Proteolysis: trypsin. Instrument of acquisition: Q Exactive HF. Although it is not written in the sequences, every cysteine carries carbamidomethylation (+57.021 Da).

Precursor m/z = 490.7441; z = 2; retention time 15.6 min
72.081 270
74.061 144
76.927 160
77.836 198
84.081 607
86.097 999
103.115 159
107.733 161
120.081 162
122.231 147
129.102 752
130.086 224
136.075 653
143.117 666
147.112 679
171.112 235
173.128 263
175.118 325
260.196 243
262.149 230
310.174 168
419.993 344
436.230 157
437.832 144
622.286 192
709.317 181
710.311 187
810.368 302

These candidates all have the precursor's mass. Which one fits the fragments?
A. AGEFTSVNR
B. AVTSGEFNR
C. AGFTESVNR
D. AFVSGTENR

B - AVTSGEFNR. Per candidate, the matched b and y ions number 1 for A, 6 for B, 1 for C and 1 for D.

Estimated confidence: 0.99
Peak assignments: 175.118 is y1 | 436.230 is y3 | 622.286 is y5 | 709.317 is y6 | 810.368 is y7 | 171.112 is b2 | 143.117 is a2 | 72.081 is immonium V | 74.061 is immonium T | 120.081 is immonium F